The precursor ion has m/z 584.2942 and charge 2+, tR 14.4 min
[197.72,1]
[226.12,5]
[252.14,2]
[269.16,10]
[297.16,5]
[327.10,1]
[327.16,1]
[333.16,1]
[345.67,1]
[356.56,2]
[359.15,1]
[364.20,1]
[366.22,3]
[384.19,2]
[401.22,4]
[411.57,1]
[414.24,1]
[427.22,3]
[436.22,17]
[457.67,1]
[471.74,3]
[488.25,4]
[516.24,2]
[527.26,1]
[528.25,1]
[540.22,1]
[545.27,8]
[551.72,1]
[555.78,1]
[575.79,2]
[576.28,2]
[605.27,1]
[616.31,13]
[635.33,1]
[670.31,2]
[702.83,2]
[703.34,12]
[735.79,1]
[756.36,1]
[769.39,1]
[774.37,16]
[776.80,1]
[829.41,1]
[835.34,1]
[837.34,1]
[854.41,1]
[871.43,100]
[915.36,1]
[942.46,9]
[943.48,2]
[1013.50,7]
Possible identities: {"GPAAPASAGSPER": "99%"}
Molecular formula: C48H78N16O18; Precursor mass error: +5.0 ppm; Matched intensity: 85%; Cleavages seen: 10 of 12; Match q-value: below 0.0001; Measured neutral mass: 1166.574 Da
Marked peaks:
[197.72,1] "unknown"
[226.12,5] "b3"
[252.14,2] "unknown"
[269.16,10] "a4"
[297.16,5] "b4"
[327.10,1] "unknown"
[327.16,1] "unknown"
[333.16,1] "unknown"
[345.67,1] "unknown"
[356.56,2] "unknown"
[359.15,1] "unknown"
[364.20,1] "unknown"
[366.22,3] "unknown"
[384.19,2] "y3-NH3"
[401.22,4] "y3"
[411.57,1] "unknown"
[414.24,1] "unknown"
[427.22,3] "y9-H2O++"
[436.22,17] "y9++"
[457.67,1] "unknown"
[471.74,3] "y10++"
[488.25,4] "y4"
[516.24,2] "unknown"
[527.26,1] "y5-H2O"
[528.25,1] "y5-NH3"
[540.22,1] "unknown"
[545.27,8] "y5"
[551.72,1] "unknown"
[555.78,1] "y12++"
[575.79,2] "parent-NH3++"
[576.28,2] "unknown"
[605.27,1] "unknown"
[616.31,13] "y6"
[635.33,1] "unknown"
[670.31,2] "unknown"
[702.83,2] "unknown"
[703.34,12] "y7"
[735.79,1] "unknown"
[756.36,1] "y8-H2O"
[769.39,1] "unknown"
[774.37,16] "y8"
[776.80,1] "unknown"
[829.41,1] "unknown"
[835.34,1] "unknown"
[837.34,1] "unknown"
[854.41,1] "y9-NH3"
[871.43,100] "y9"
[915.36,1] "unknown"
[942.46,9] "y10"
[943.48,2] "unknown"
[1013.50,7] "y11"

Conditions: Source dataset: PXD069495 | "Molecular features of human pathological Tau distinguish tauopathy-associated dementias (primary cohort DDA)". The sample was obtained from Homo sapiens. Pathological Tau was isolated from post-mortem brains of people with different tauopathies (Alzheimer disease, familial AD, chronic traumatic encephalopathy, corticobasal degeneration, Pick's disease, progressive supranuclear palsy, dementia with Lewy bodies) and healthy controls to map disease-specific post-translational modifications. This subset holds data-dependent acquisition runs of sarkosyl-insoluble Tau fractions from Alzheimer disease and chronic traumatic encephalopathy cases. The sample: material: cerebral cortex; clinical group: chronic traumatic encephalopathy; extract: sarkosyl-insoluble fraction. Protease for the digest: trypsin. Instrument = timsTOF Pro.